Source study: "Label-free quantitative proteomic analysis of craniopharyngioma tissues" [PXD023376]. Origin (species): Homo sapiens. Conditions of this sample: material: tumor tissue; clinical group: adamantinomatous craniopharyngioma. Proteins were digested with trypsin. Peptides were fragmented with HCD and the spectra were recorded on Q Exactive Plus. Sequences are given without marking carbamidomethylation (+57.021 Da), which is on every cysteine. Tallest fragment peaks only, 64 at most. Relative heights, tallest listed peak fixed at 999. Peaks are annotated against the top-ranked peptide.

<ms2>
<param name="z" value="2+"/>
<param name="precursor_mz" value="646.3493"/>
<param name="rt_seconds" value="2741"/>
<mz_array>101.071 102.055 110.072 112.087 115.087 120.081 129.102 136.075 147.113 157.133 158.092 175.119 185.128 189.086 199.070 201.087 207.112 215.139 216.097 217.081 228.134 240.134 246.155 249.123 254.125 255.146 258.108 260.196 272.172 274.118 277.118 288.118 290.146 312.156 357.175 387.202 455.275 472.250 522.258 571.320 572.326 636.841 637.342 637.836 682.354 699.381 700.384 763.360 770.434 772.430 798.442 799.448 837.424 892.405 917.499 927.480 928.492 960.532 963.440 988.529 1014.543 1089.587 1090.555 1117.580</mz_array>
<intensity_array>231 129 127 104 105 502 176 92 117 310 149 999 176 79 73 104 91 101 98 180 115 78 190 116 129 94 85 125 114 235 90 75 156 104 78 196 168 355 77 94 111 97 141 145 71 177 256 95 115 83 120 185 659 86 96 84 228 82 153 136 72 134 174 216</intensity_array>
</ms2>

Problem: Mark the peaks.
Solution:
m/z 175.119: y1
m/z 837.424: y7
m/z 185.128: b2
m/z 455.275: b4
m/z 770.434: b7
m/z 917.499: b8
m/z 988.529: b9
m/z 1117.580: b10
m/z 158.092: y1-NH3
m/z 1090.555: y9-NH3
m/z 157.133: a2
m/z 1089.587: a10
m/z 637.342: parent-H2O++
m/z 637.836: parent-NH3++
m/z 102.055: E immonium
m/z 112.087: R-NH3 immonium
m/z 120.081: F immonium

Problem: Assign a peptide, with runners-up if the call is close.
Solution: ALNRPAFFAER
Certainty: 0.99

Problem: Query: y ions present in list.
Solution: y1 and y7.